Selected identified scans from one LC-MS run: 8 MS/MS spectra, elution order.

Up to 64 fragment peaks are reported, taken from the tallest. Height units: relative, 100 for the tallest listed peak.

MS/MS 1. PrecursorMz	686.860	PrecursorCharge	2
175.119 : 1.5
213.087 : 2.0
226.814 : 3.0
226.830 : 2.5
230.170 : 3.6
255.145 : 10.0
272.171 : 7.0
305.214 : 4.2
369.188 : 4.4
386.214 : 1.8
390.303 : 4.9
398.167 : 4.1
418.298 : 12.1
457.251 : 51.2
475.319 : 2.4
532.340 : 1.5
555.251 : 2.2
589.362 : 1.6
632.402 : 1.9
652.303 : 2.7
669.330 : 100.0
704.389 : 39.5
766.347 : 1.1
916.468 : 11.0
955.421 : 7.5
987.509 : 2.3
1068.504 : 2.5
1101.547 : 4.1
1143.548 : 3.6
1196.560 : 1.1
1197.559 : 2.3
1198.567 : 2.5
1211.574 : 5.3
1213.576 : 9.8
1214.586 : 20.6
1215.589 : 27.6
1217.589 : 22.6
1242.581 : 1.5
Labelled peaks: {"y1 +R": 175.12, "y2 +P": 272.17, "y3 +N": 386.21, "y4 +A": 457.25, "y6 +PD": 669.33, "y10": 955.42, "b1 +(tmtpro)-L": 418.30, "b2 +G": 475.32, "b3 +G": 532.34, "b4 +G": 589.36, "b5 +D": 704.39, "b7 +PD": 916.47, "b8 +A": 987.51, "b9 +N": 1101.55, "y2-NH3": 255.15, "y3-NH3": 369.19, "y5-NH3": 555.25, "y6-NH3": 652.30, "y7-H2O": 766.35, "a1": 390.30, "int. DP": 213.09, "int. PDAN": 398.17, "intact tag": 305.21}
Top candidate: (tmtpro)-LGGGDPDANPR
Confidence: 99%
Other contenders: nothing close
Modifications: a TMTpro tag on the N-terminus
Molecular formula: C51[13C]7H94N16[15N]2O20
Monoisotopic mass: 1371.7067 Da
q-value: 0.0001

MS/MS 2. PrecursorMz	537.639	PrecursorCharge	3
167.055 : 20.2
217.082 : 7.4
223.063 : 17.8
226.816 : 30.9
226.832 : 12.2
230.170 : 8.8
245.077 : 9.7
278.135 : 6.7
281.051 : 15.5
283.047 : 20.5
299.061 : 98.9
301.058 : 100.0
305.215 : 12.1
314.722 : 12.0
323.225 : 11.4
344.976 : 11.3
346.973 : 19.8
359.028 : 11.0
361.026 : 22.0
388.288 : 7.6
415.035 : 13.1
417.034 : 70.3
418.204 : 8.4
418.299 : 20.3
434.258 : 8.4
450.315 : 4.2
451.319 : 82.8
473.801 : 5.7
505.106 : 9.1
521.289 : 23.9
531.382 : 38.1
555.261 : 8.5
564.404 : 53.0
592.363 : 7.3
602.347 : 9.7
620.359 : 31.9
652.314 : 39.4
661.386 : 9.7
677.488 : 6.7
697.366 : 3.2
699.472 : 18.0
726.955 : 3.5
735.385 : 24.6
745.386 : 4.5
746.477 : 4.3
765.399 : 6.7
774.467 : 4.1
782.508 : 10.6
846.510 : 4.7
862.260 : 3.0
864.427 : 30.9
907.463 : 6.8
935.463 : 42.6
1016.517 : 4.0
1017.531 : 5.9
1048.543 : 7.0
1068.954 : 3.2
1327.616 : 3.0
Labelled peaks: {"y4": 418.20, "y5 +H": 555.26, "y5²⁺": 278.14, "y6 +P": 652.31, "y7 +L": 765.40, "b1 +(tmtpro)-L": 418.30, "b2 +L": 531.38, "b4 +PA": 699.47, "b5 +M(ox)": 846.51, "b5-CH4SO": 782.51, "intact tag": 305.22}
Top candidate: (tmtpro)-LLPAM(ox)LPHGEGR
Confidence: 90%
Other contenders: nothing close
Modifications: a TMTpro tag on the N-terminus and oxidation on M5
Molecular formula: C65[13C]7H120N18[15N]2O19S
Monoisotopic mass: 1609.8935 Da
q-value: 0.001

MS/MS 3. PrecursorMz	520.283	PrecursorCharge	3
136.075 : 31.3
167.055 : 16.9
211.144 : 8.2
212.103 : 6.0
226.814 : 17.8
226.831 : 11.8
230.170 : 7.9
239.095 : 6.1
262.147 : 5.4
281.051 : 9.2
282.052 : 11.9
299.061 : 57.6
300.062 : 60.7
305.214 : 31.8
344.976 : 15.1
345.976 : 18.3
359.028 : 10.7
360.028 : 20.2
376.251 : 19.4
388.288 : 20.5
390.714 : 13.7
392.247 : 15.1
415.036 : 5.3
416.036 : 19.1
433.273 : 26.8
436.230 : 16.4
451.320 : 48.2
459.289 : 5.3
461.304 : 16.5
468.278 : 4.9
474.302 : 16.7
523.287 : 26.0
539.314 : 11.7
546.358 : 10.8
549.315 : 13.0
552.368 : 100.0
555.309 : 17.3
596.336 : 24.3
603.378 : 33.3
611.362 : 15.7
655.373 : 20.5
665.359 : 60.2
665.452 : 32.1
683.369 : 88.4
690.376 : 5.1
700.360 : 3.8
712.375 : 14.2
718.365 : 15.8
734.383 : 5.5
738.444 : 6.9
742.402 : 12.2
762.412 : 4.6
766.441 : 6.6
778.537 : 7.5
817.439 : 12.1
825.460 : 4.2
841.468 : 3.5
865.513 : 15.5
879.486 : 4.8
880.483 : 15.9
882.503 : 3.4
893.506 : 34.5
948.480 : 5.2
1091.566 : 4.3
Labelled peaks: {"y2 +SR": 262.15, "y4 +LV": 474.30, "y5 +H": 611.36, "y6 +M": 742.40, "y7 +V": 841.47, "y9 +SY": 1091.57, "b1 +(tmtpro)-Y": 468.28, "b2 +S": 555.31, "b3 +Y": 718.37, "b4 +V": 817.44, "b5 +M": 948.48, "b3-H2O": 700.36, "a3": 690.38, "imm(Y)": 136.08, "intact tag": 305.21}
Top candidate: (tmtpro)-YSYVMHLVSR
Confidence: 90%
Other contenders: nothing close
Modifications: a TMTpro tag on the N-terminus
Molecular formula: C65[13C]7H112N16[15N]2O18S
Monoisotopic mass: 1557.8298 Da
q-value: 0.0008
Probably mixed in: (tmtpro)-AM(ox)PNLYIGFGR/3 at m/z 520.28, with y4 436.23, b2 523.29, y5 549.32, y6 712.38, b4 734.38, y7 825.46

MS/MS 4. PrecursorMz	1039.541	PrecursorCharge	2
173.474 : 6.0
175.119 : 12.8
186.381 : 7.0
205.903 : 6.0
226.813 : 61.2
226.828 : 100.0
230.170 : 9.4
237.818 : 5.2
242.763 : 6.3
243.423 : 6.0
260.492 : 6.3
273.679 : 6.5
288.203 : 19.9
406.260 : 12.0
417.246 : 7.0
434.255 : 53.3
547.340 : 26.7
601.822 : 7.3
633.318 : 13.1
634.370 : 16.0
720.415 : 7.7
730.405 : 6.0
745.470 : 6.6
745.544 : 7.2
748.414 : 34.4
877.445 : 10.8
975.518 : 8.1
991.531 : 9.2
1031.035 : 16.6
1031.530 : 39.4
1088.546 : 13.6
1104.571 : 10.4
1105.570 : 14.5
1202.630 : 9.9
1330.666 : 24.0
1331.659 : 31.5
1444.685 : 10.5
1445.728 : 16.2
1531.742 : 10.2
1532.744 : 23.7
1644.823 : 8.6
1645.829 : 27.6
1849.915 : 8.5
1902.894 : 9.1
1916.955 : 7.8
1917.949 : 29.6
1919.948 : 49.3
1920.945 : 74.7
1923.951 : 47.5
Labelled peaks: {"y1 +R": 175.12, "y2 +L": 288.20, "y3 +E": 417.25, "y5 +SE": 633.32, "y7 +ML": 877.45, "y9 +NL": 1104.57, "y11 +PE": 1330.67, "y13 +SN": 1531.74, "y14 +I": 1644.82, "b1 +(tmtpro)-E": 434.26, "b2 +I": 547.34, "b3 +S": 634.37, "b4 +N": 748.41, "b7 +PEN": 1088.55, "b4-H2O": 730.41, "a1": 406.26, "a4": 720.42, "p-NH3²⁺": 1031.04, "p-NH3²⁺+i": 1031.53, "y11+i": 1331.66}
Top candidate: (tmtpro)-EISNPENLMLSEELR
Confidence: 99%
Other contenders: nothing close
Modifications: a TMTpro tag on the N-terminus
Molecular formula: C82[13C]7H149N21[15N]2O31S
Monoisotopic mass: 2077.0686 Da
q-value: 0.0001

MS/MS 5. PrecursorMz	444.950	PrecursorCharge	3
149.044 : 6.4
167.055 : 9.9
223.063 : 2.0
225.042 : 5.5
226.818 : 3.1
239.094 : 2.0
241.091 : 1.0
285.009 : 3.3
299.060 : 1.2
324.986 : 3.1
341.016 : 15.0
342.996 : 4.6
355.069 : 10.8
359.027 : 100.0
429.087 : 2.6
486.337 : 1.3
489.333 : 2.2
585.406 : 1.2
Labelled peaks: {"y4": 486.34, "y5 +V": 585.41, "b2 +(tmtpro)-LA": 489.33}
Top candidate: (tmtpro)-LAMQVVVLR
Confidence: 90%
Other contenders: nothing close
Modifications: a TMTpro tag on the N-terminus
Molecular formula: C54[13C]7H110N14[15N]2O14S
Monoisotopic mass: 1331.8284 Da
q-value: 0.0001

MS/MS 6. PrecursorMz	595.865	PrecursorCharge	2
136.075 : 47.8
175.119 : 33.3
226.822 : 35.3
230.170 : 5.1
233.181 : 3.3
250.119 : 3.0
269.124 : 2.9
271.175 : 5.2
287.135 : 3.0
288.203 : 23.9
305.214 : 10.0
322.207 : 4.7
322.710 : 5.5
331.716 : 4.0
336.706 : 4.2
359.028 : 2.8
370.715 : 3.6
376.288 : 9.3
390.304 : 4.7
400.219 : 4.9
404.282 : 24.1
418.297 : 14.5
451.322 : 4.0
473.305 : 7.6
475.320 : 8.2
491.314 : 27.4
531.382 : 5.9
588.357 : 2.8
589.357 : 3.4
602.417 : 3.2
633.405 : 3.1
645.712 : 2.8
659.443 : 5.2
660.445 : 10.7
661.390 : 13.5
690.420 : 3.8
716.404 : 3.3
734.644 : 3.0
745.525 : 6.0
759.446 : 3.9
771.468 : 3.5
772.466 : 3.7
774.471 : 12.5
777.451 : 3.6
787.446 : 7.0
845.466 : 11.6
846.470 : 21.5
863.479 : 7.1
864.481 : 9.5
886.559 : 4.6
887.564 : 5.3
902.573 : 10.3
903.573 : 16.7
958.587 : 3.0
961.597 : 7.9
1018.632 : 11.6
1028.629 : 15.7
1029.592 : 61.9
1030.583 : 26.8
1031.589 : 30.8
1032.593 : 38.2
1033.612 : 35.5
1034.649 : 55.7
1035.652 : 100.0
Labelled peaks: {"y1 +R": 175.12, "y5": 716.40, "y6 +A": 787.45, "b1 +(tmtpro)-V": 404.28, "b2 +A": 475.32, "b3 +W": 661.39, "b4 +L": 774.47, "b5 +L": 887.56, "y2-NH3": 287.14, "y3-NH3": 400.22, "a1": 376.29, "a3": 633.41, "intact tag": 305.21}
Top candidate: (tmtpro)-VAWLLER
Confidence: 90%
Other contenders: nothing close
Modifications: a TMTpro tag on the N-terminus
Molecular formula: C50[13C]7H92N12[15N]2O13
Monoisotopic mass: 1189.7144 Da
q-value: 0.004

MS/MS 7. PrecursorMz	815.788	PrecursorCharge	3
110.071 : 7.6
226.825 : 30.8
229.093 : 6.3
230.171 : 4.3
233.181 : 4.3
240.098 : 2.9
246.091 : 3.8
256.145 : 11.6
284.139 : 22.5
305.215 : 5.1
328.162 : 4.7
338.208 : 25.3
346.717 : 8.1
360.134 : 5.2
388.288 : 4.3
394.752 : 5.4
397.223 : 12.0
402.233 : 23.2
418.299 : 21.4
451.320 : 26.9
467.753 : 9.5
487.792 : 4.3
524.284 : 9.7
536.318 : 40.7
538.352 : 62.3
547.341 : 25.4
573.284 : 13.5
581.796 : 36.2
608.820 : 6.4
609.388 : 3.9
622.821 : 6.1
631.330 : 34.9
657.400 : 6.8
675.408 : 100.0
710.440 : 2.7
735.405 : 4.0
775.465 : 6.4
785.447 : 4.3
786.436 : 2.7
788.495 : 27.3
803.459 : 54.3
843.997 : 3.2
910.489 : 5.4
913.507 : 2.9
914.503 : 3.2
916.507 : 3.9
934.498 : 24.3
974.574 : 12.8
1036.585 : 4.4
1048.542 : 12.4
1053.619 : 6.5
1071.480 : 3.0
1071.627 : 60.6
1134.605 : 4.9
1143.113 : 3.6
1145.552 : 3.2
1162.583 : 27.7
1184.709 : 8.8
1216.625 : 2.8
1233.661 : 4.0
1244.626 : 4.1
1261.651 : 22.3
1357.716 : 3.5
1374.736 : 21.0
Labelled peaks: {"y1 +K(tmtpro)": 451.32, "y2 +S": 538.35, "y3²⁺ +H": 338.21, "y4 +L": 788.50, "y4²⁺": 394.75, "y5 +W": 974.57, "y5²⁺": 487.79, "y6 +P": 1071.63, "y6²⁺": 536.32, "y7 +L": 1184.71, "b1 +(tmtpro)-L": 418.30, "b2 +E": 547.34, "b4 +QQ": 803.46, "b5 +M": 934.50, "b6 +N": 1048.54, "b7 +N": 1162.58, "b8 +V": 1261.65, "b9 +L": 1374.74, "y3-H2O": 657.40, "y6-H2O": 1053.62, "b4-H2O": 785.45, "b4-NH3": 786.44, "b7-NH3": 1145.55, "b8-NH3": 1244.63, "b9-NH3": 1357.72, "a4": 775.47, "a8": 1233.66, "int. NN": 229.09, "int. MN": 246.09, "int. PW-CO": 256.15, "int. PW": 284.14, "int. NNV": 328.16, "int. MNN": 360.13, "int. LPW": 397.22, "imm(H)": 110.07, "intact tag": 305.22}
Top candidate: (tmtpro)-LEQQMNNVLPWLHSK(tmtpro)
Confidence: 99%
Other contenders: nothing close
Modifications: a TMTpro tag on the N-terminus and a TMTpro tag on K15
Molecular formula: C98[13C]14H179N25[15N]4O29S
Monoisotopic mass: 2444.3495 Da
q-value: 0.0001

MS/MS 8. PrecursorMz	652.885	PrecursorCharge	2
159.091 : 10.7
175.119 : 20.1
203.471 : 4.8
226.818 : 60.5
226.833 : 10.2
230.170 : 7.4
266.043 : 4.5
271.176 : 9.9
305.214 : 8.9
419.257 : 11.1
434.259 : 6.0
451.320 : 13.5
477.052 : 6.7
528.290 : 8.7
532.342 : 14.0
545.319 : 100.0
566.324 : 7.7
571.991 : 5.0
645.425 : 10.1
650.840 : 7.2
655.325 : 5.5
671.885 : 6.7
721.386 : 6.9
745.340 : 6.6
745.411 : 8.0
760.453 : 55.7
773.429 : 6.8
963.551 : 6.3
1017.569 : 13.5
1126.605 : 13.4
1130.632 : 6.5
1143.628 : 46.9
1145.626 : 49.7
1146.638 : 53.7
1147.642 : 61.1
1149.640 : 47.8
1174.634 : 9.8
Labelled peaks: {"y1 +R": 175.12, "y4 +WAL": 545.32, "y6 +LD": 773.43, "b1 +(tmtpro)-N": 419.26, "b2 +I": 532.34, "b3 +L": 645.43, "b4 +D": 760.45, "b6 +WA": 1017.57, "y2-NH3": 271.18, "y4-NH3": 528.29, "imm(W)": 159.09, "intact tag": 305.21}
Top candidate: (tmtpro)-NILDWALR
Confidence: 99%
Other contenders: nothing close
Modifications: a TMTpro tag on the N-terminus
Molecular formula: C54[13C]7H98N14[15N]2O15
Monoisotopic mass: 1303.7573 Da
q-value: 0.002

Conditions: Protein digestion was performed with trypsin. Data acquired on Orbitrap Fusion Lumos.